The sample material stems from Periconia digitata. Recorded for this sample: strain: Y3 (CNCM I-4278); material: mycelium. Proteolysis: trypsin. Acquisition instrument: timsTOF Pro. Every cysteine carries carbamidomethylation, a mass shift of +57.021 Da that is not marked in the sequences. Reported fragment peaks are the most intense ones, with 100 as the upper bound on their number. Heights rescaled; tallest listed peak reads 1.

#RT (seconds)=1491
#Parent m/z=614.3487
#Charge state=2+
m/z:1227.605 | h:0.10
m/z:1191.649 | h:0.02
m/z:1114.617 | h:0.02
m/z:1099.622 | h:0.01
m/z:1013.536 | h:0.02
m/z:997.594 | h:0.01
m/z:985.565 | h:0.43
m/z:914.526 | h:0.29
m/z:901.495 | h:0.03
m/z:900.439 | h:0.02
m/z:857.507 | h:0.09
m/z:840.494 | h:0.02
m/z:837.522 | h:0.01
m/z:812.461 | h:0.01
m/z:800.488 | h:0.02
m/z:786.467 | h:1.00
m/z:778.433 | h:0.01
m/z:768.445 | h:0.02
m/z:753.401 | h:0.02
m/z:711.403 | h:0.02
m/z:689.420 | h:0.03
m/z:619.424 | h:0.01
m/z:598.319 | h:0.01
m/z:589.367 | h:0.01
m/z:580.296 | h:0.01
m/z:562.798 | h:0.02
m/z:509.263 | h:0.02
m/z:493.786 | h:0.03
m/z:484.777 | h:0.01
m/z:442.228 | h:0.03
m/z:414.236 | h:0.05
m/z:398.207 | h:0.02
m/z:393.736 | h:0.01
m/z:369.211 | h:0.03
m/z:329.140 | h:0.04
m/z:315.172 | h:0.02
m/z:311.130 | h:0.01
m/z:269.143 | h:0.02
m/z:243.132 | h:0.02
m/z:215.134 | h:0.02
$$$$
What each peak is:
* 243.132 = b2
* 369.211 = internal-PTGL
* 393.736 = y8++
* 414.236 = a5
* 442.228 = b5
* 484.777 = y11-NH3++
* 689.420 = y7
* 786.467 = y8
* 840.494 = y9-NH3
* 857.507 = y9
* 914.526 = y10
* 985.565 = y11
* 1114.617 = y12
Proposed sequence: LEAGAPTGLTGLK
Certainty: almost certain, 99%
Chemical formula: C54H94N14O18; Calculated mass: 1226.6871 Da; Error: -3.4 ppm; Taxon: Periconia digitata; Peptide ends: one end was not made by the enzyme; Stretches of unproven order: T7-K13